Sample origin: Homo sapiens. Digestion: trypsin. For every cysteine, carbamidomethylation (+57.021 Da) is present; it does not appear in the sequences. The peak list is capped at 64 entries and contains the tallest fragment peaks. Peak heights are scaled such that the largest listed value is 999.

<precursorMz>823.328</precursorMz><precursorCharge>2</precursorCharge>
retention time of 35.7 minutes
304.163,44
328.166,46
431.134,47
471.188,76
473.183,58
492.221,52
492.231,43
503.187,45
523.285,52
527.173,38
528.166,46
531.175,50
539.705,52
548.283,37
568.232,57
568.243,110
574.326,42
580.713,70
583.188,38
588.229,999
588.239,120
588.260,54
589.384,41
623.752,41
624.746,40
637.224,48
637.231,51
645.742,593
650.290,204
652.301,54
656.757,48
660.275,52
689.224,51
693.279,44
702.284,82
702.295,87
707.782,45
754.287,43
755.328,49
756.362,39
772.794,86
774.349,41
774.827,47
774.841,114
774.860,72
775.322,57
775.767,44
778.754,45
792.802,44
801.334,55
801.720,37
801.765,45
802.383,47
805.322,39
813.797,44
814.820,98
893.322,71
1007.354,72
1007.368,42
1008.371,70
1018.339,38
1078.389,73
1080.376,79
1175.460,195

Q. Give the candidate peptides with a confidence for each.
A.
#1 (-17.03)-QMLDPANY(+79.97)GTGMER: 99%

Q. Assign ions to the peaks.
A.
ion	m/z
y10^2	588.23
y11^2	645.74
y6	650.29
y10	1175.46
b5	568.24
precursor-NH3^2	814.82
y12^2	702.28
b4	471.19
y9	1078.39
y7	893.32
y4	492.22
y9^2	539.71
y11-NH3^2	637.23
a3	328.17
y2	304.16
y12-H2O^2	693.28
y8	1007.37
internal PANY(+79.97)G	583.19

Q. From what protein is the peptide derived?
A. Proliferation marker protein Ki-67 (MKI67, P46013), residues 2048 to 2061.

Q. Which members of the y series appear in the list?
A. y2, y4, y6, y7, y8, y9, y10, y11 and y12.

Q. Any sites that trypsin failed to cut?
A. There are none.

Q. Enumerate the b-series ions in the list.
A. b4 and b5.